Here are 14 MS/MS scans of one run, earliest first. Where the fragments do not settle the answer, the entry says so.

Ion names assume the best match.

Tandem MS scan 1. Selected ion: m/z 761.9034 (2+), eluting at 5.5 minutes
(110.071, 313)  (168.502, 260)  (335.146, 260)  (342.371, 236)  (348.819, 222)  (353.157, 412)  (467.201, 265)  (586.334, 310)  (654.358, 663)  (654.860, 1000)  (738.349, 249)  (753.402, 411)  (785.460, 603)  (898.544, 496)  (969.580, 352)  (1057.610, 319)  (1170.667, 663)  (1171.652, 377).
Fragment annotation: y8 785.460 | y9 +L 898.544 | y10 +A 969.580 | y12 +NS 1170.667 | y13²⁺ +H 654.358 | b3 +SQH 353.157 | b4 +N 467.201 | b7 +SAL 738.349 | b3-H2O 335.146 | p-NH3²⁺ 753.402 | imm. H 110.071 | y13²⁺ iso1 654.860
ID: SQHNSALGPTKGGLR
Probability: 90%
Modifications: none; Calculated monoisotopic mass: 1521.8012 Da; Explained intensity: 77%; Cleavages seen: 6 of 14

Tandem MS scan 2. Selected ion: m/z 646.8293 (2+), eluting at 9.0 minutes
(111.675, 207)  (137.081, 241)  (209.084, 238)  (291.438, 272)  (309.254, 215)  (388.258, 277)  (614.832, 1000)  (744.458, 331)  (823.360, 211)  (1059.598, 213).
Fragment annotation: y4 388.258 | y7 +LKD 744.458 | p-CH4SO²⁺ 614.832
ID: SM(+15.99)ENALKDGALK
Probability: 60%

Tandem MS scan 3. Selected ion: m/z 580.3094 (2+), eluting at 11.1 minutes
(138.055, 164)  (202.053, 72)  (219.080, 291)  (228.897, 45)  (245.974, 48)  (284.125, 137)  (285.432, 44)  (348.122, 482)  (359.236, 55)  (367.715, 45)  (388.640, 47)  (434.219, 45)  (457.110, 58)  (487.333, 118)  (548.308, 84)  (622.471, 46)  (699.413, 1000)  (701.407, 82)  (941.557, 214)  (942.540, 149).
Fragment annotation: y4 487.333 | y6 +PD 699.413 | b2 +AM(+15.99) 219.080 | b3 +E 348.122 | b3-CH4SO 284.125 | p-CH4SO²⁺ 548.308
ID: AM(+15.99)EIPDAIRK
Probability: 90%
Modifications: oxidation on M2; Calculated monoisotopic mass: 1158.6067 Da; Explained intensity: 65%; Cleavages seen: 4 of 9

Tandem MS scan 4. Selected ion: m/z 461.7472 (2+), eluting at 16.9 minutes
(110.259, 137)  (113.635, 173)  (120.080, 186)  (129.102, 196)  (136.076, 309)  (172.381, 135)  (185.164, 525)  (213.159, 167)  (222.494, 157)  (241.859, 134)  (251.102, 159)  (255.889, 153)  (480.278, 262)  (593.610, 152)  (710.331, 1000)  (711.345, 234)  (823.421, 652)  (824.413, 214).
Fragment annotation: y4 480.278 | y6 +DD 710.331 | y7 +L 823.421 | b2 +VL 213.159 | y1-H2O 129.102 | a2 185.164 | imm. Y 136.076
ID: VLDDLGYK
Probability: 90%
Modifications: none; Calculated monoisotopic mass: 921.4807 Da; Explained intensity: 63%; Cleavages seen: 3 of 7

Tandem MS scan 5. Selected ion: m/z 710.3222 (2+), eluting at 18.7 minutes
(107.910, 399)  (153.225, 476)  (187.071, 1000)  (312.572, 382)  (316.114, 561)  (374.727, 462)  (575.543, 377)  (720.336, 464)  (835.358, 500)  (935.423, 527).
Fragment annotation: y6 720.336 | y7 +D 835.358 | b2 +GE 187.071 | b3 +E 316.114
ID: GEEAVVDGWSNEK
Probability: 90%
Modifications: none; Calculated monoisotopic mass: 1418.6314 Da; Explained intensity: 49%; Cleavages seen: 4 of 12

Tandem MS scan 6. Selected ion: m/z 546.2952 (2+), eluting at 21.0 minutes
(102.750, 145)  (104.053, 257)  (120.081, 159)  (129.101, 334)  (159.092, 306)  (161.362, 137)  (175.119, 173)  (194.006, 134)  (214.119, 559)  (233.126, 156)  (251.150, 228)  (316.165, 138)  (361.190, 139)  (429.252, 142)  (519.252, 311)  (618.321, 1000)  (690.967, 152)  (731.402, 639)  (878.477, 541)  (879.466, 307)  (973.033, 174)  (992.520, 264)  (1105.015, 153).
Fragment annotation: y1 +R 175.119 | y4 +ENT 519.252 | y5 +V 618.321 | y6 +L 731.402 | y7 +F 878.477 | y8 +N 992.520 | b2 +VN 214.119 | b3 +F 361.190 | imm. F 120.081
ID: VNFLVENTR
Probability: 99%
Modifications: none; Calculated monoisotopic mass: 1090.5771 Da; Explained intensity: 58%; Cleavages seen: 6 of 8

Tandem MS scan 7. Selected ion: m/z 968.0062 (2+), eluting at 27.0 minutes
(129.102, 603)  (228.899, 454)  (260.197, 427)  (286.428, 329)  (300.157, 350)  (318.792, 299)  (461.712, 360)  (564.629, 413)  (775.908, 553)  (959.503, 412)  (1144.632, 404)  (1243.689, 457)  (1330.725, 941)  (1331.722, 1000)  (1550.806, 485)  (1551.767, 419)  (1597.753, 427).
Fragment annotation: y2 +LK 260.197 | y10 1144.632 | y11 +V 1243.689 | y12 +S 1330.725 | y14 +GY 1550.806 | y14²⁺ 775.908 | y1-H2O 129.102 | p-NH3²⁺ 959.503 | int LEG 300.157 | y12 iso1 1331.722
ID: AALEGYSVDDQVLADKLK
Probability: 90%
Modifications: none; Calculated monoisotopic mass: 1933.9997 Da; Explained intensity: 68%; Cleavages seen: 5 of 17

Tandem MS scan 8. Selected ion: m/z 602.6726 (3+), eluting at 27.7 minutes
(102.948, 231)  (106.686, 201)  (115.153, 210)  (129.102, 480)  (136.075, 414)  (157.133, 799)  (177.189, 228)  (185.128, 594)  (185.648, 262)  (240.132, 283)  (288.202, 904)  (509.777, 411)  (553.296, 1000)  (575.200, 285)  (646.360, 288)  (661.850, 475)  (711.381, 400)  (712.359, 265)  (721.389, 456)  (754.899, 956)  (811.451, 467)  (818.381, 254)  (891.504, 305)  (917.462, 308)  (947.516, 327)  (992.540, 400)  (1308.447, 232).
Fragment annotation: y6 721.389 | y8 +GI 891.504 | y9 +T 992.540 | y12²⁺ +SDK 661.850 | y13²⁺ +V 711.381 | y14²⁺ +S 754.899 | y15²⁺ +I 811.451 | b2 +AL 185.128 | y1-H2O 129.102 | a2 157.133
ID: ALISVSDKTGIVEFAQK
Probability: 90%
Modifications: none; Calculated monoisotopic mass: 1804.9935 Da; Explained intensity: 47%; Cleavages seen: 7 of 16

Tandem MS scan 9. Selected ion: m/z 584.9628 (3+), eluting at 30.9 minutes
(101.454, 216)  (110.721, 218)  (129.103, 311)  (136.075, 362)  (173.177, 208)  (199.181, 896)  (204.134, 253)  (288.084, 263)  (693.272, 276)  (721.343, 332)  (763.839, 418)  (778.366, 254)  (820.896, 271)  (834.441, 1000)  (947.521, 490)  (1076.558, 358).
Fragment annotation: y2 +GK 204.134 | y6 721.343 | y7 +I 834.441 | y8 +I 947.521 | y9 +E 1076.558 | y1-H2O 129.103 | a2 199.181 | int GDD 288.084 | imm. Y 136.075
ID: LLGDDYEIIEEMKGK
Probability: 90%
Modifications: none; Calculated monoisotopic mass: 1751.8652 Da; Explained intensity: 70%; Cleavages seen: 5 of 14

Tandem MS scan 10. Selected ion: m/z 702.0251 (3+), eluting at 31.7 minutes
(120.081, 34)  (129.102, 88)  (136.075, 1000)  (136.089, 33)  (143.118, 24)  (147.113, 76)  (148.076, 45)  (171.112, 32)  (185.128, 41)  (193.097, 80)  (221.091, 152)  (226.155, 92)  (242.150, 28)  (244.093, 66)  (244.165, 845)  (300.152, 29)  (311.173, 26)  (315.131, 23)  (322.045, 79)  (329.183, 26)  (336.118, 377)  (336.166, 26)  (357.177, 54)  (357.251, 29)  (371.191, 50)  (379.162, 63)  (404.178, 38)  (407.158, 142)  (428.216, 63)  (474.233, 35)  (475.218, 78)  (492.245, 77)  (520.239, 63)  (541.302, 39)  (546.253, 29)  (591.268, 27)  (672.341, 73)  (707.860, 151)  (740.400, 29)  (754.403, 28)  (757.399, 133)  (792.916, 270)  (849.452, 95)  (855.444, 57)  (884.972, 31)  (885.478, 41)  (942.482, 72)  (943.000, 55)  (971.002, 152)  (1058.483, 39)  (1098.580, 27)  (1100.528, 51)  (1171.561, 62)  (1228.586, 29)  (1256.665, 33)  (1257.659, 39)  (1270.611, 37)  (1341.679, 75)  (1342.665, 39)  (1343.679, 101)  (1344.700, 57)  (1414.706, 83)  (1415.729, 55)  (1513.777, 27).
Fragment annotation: y1 +K 147.113 | y2 +P 244.165 | y3 +I 357.251 | y6 +FSY 754.403 | y9 +DKT 1098.580 | y11 +SA 1256.665 | y12 +S 1343.679 | y12²⁺ 672.341 | y13 +A 1414.706 | y13²⁺ 707.860 | y14 +V 1513.777 | y14²⁺ 757.399 | y15²⁺ +A 792.916 | y16²⁺ +L 849.452 | y17²⁺ +A 884.972 | y18²⁺ +D 942.482 | y19²⁺ +G 971.002 | b2 +YG 221.091 | b3 +D 336.118 | b4 +A 407.158 | b5 +L 520.239 | b6 +A 591.268 | y1-H2O 129.102 | y2-H2O 226.155 | a2 193.097 | a4 379.162 | a5 492.245 | int AV-CO 143.118 | int AV 171.112 | int AL 185.128 | int AVA 242.150 | int GDA 244.093 | int DAL 300.152 | int AVAS 329.183 | int GDAL 357.177 | int DALA 371.191 | imm. F 120.081 | imm. Y 136.075 | y17²⁺ iso1 885.478 | y11 iso1 1257.659
ID: YGDALAVASSADKTFSYIPK
Probability: 99%
Modifications: none; Calculated monoisotopic mass: 2103.0524 Da; Explained intensity: 82%; Cleavages seen: 14 of 19

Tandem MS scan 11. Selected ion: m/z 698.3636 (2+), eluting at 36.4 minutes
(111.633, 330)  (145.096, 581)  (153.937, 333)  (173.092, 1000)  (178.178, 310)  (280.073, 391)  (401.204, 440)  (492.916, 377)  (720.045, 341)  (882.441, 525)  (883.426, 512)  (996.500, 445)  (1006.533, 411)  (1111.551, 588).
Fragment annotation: y8 882.441 | b2 +TA 173.092 | b4 +ID 401.204 | a2 145.096
ID: TAIDIACYDLIGK
Probability: 90%
Modifications: none; Calculated monoisotopic mass: 1394.7116 Da; Explained intensity: 39%; Cleavages seen: 3 of 12

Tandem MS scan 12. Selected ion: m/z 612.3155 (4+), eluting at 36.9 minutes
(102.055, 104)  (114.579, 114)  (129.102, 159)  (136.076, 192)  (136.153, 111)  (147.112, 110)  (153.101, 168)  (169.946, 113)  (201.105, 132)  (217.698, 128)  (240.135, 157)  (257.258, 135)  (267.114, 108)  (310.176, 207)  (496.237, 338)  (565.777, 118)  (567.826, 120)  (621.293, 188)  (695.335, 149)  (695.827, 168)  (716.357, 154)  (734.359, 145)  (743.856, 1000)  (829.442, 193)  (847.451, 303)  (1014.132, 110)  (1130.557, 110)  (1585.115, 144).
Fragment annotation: y1 +K 147.112 | y2 +Y 310.176 | y9 1130.557 | y9²⁺ 565.777 | y11²⁺ +MQ 695.335 | y12²⁺ +P 743.856 | y12³⁺ 496.237 | b6 734.359 | b7 +L 847.451 | y1-H2O 129.102 | y10-NH3²⁺ 621.293 | b2-H2O 240.135 | b6-H2O 716.357 | b7-H2O 829.442 | a1 102.055 | imm. Y 136.076
ID: EKYLAELLPMQKEDFMGIYK
Probability: 90%
Modifications: none; Calculated monoisotopic mass: 2445.2324 Da; Explained intensity: 70%; Cleavages seen: 7 of 19

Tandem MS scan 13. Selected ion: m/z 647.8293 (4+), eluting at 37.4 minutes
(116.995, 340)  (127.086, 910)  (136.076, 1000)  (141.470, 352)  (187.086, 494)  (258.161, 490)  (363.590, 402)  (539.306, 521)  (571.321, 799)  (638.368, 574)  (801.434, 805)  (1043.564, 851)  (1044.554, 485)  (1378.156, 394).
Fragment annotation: y4 539.306 | y5 +V 638.368 | y6 +Y 801.434 | y8 +EI 1043.564 | a2 258.161 | imm. Y 136.076
ID: VWGFDKEVNENNIEIYVHNLR
Probability: 60%

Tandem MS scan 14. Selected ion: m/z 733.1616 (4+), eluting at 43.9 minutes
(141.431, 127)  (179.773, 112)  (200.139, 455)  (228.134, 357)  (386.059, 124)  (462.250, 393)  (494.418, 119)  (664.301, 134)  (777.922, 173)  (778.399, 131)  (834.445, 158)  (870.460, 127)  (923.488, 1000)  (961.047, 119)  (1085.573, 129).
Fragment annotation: y8 923.488 | y8²⁺ 462.250 | b2 +NL 228.134 | b15²⁺ 834.445 | a2 200.139 | int PTDVHN 664.301
ID: NLINEITPDKTVTDLLLIPTDVHNIK
Probability: 60%

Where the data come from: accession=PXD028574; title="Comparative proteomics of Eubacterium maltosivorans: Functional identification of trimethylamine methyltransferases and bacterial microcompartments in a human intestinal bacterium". Material from Eubacterium maltosivorans was analysed. Eubacterium maltosivorans, a human gut bacterium, was grown on different quaternary amines (carnitine, choline, betaine) and a further condition to identify proteins such as trimethylamine methyltransferases and bacterial microcompartment proteins involved in their degradation. Each condition was done in two biological replicates and analysed by shotgun proteomics. Recorded for this sample: material: cells; medium: basal medium with 2.5 g/L peptone and 2.5 g/L yeast extract; time: late exponential phase. Digestion of the proteins employed trypsin. The measurements used Orbitrap Exploris 480 as the mass spectrometer and HCD for fragmentation.